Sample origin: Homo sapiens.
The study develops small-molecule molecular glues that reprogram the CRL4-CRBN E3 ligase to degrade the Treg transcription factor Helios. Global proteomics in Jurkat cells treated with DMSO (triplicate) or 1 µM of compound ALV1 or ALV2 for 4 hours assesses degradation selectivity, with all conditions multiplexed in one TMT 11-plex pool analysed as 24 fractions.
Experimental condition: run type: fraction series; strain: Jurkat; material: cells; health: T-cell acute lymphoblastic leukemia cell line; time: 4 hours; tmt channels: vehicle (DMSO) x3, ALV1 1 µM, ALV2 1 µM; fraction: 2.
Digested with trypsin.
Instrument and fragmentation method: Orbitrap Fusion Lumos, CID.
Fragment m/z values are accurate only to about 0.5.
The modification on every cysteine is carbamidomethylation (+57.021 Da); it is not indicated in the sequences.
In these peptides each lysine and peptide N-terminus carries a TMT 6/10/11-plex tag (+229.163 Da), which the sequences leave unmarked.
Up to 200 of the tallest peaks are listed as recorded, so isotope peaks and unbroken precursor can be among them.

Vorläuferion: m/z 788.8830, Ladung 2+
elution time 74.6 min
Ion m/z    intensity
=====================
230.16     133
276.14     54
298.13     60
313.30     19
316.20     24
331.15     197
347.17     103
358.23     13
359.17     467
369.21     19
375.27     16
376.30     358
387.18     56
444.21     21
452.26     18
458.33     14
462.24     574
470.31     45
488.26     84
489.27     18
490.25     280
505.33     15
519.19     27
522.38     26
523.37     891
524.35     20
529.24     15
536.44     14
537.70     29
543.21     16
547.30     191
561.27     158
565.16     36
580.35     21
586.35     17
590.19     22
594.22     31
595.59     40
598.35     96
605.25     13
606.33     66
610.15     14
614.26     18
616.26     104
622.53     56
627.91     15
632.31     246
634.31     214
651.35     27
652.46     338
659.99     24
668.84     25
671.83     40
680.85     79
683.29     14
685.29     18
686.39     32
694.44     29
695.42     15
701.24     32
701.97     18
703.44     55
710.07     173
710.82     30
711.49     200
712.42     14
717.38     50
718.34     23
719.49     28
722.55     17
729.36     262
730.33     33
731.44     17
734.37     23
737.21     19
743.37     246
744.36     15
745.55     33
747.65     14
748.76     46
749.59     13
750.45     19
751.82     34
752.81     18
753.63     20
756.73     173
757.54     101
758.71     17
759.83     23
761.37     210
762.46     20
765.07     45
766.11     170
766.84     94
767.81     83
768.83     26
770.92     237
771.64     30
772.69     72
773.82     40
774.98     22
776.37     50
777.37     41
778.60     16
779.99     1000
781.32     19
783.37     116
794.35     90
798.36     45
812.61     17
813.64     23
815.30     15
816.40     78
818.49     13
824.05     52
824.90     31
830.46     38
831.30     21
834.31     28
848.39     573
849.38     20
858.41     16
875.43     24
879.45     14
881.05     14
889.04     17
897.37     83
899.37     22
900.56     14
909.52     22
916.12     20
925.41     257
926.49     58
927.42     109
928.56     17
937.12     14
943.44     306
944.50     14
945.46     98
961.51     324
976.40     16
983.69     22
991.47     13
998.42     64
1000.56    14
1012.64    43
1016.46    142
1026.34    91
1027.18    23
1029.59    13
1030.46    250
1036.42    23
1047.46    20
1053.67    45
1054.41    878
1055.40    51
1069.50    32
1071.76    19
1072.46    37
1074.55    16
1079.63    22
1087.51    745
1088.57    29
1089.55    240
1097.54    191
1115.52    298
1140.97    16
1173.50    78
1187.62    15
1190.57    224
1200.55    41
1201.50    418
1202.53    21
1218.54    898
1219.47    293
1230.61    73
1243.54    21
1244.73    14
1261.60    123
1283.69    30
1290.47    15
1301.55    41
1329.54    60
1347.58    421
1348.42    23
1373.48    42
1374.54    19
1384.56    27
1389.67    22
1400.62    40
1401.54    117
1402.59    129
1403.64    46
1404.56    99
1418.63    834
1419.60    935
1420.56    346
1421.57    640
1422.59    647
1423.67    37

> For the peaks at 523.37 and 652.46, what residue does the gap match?
The separation is 129.09, consistent with glutamate (E) at residue mass 129.04.

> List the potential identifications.
EMGSCMEFK (99%)

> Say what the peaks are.
a1: 331.15
b1: 359.17
y1: 376.30
a2: 462.24
b2: 490.25
a3: 519.19
y2: 523.37
y2 M+1: 524.35
b3: 547.30
a4: 606.33
b4-H2O: 616.26
b4: 634.31
y3: 652.46
b5-H2O: 776.37
parent-H2O++: 779.99
y4: 783.37
b5: 794.35
a6: 897.37
b6: 925.41
y5: 943.44
y5 M+1: 944.50
y6: 1030.46
b7-H2O: 1036.42
b7: 1054.41
b7 M+1: 1055.40
y7-H2O: 1069.50
y7: 1087.51
y7 M+1: 1088.57
a8: 1173.50
y8-H2O: 1200.55
b8: 1201.50
b8 M+1: 1202.53
y8: 1218.54
y8 M+1: 1219.47

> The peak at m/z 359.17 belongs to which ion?
Peak m/z 359.17 -> b1: the first residue (E), charge 1+.

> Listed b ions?
b1, b2, b3, b4, b5, b6, b7 and b8.

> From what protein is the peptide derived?
RNA-binding protein 6 (RBM6, P78332), residues 273 to 281.